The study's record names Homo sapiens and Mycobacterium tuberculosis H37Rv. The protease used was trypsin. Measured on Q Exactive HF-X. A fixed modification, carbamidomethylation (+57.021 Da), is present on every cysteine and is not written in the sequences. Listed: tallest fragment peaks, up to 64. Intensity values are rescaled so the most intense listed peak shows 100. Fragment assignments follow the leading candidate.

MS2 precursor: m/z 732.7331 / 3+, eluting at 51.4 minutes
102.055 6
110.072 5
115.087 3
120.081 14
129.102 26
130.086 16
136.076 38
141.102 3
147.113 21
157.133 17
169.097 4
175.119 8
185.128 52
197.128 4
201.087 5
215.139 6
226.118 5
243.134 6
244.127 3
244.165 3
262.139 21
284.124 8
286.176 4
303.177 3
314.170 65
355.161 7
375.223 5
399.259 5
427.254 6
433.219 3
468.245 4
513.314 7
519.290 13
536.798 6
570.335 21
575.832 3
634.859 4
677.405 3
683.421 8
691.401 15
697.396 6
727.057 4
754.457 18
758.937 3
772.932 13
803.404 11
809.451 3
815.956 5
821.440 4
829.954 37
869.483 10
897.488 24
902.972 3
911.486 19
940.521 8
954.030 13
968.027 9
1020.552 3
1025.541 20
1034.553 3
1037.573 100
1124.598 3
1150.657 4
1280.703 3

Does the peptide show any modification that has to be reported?
No, there is none to report.

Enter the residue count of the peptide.
Its length is 17 residues.

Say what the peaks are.
147.113 = y1 +K, 262.139 = y2 +D, 375.223 = y3 +L, 1124.598 = y9, 1280.703 = y10 +R, 697.396 = y11^2+ +L, 1020.552 = y16^2+, 433.219 = b3 +RFE, 803.404 = b6 +QLE, 536.798 = b8^2+ +LR, 634.859 = b10^2+ +PV, 691.401 = b11^2+ +L, 772.932 = b12^2+ +Y, 829.954 = b13^2+ +N, 911.486 = b14^2+ +Y, 968.027 = b15^2+ +L, 1025.541 = b16^2+ +D, 129.102 = y1-H2O, 130.086 = y1-NH3, 244.127 = y2-H2O, 809.451 = y13-H2O^2+, 821.440 = b13-NH3^2+, 902.972 = b14-NH3^2+, 727.057 = precursor-NH3^3+, 102.055 = imm. E, 120.081 = imm. F, 136.076 = imm. Y

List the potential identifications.
RFEQLELRPVLYNYLDK
Conf.: firm
Probable co-eluting peptide: LAELPADALGPLQR, 2+, precursor 732.42. Ions: 175.119 = y1, 185.128 = b2, 303.177 = y2, 314.170 = b3, 427.254 = b4, 513.314 = y4, 570.335 = y5, 683.421 = y6, 754.457 = y7, 869.483 = y8, 940.521 = y9, 1037.573 = y10, 1150.657 = y11